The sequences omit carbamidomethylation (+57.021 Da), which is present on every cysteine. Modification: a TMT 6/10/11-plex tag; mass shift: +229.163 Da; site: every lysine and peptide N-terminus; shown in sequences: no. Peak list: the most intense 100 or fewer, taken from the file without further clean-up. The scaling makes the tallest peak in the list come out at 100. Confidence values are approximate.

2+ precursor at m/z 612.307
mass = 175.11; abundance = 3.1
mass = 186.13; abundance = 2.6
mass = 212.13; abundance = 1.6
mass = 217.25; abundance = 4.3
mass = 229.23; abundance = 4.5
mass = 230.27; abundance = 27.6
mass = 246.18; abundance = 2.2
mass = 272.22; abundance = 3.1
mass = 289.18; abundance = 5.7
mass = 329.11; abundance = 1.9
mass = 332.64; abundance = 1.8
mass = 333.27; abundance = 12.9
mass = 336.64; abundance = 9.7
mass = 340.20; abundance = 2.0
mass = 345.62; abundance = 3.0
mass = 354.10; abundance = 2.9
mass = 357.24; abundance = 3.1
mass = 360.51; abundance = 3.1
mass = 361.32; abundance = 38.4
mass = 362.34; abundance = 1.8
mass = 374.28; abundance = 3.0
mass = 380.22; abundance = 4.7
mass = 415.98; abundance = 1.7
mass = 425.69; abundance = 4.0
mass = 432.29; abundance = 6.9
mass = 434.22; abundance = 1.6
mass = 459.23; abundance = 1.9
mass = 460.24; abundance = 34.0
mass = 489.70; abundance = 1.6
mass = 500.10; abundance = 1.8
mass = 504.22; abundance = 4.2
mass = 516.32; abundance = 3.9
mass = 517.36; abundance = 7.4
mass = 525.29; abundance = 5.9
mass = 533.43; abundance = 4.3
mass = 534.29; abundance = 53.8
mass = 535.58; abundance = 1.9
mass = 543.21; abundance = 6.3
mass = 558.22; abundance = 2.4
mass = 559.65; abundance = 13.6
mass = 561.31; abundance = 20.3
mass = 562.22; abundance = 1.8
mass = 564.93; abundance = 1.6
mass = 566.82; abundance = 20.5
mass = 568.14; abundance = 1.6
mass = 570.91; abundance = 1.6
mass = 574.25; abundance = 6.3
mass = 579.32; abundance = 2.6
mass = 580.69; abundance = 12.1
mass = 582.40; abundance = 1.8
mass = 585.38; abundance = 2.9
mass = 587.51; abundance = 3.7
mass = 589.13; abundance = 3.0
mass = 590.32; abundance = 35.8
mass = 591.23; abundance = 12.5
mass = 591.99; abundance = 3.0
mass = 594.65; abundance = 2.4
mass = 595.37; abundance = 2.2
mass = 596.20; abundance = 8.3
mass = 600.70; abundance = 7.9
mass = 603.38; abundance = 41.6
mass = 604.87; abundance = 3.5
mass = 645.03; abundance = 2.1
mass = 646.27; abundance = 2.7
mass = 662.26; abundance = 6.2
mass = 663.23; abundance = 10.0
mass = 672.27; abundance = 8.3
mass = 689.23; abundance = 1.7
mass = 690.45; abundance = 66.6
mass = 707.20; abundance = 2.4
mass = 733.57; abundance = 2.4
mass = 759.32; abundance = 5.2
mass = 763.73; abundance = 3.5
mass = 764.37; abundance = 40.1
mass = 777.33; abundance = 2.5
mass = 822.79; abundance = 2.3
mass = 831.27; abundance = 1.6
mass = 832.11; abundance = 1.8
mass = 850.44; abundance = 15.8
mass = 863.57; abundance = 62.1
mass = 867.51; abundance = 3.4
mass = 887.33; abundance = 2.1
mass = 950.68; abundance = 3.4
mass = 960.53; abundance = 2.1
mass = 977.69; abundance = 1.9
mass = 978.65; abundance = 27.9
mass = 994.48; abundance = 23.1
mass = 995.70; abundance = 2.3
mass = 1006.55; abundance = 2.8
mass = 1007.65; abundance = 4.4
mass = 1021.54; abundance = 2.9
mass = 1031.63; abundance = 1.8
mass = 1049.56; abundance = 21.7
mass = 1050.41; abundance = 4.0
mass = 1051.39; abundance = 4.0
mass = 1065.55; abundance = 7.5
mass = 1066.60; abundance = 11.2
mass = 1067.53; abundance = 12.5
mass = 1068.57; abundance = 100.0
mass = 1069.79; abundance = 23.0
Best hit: MVTECQAR [high]
PTMs: only the fixed ones
Formula: C46[13C]4H87N14[15N]O16S2
Calculated monoisotopic mass: 1222.6001 Da
Intensity explained: 50%
Bonds covered: 7 of 7
Precursor neutral mass: 1222.599 Da
Ions assigned: 175.11 = y1; 246.18 = y2; 374.28 = y3; 534.29 = y4; 663.23 = y5; 764.37 = y6; 863.57 = y7; 361.32 = b1; 460.24 = b2; 561.31 = b3; 690.45 = b4; 850.44 = b5; 978.65 = b6; 1049.56 = b7; 229.23 = y2-NH3; 357.24 = y3-NH3; 517.36 = y4-NH3; 646.27 = y5-NH3; 543.21 = b3-H2O; 672.27 = b4-H2O; 960.53 = b6-H2O; 333.27 = a1; 533.43 = a3; 603.38 = p-H2O²⁺; 362.34 = b1+i; 562.22 = b3+i; 1050.41 = b7+i

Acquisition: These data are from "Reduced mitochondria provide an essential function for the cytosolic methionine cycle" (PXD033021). Taxon: Paratrimastix pyriformis. The proteins underwent trypsin digestion. The instrument in this experiment was Orbitrap Fusion; ions were fragmented by CID. Fragment masses are of low resolution, good to about 0.5 m/z.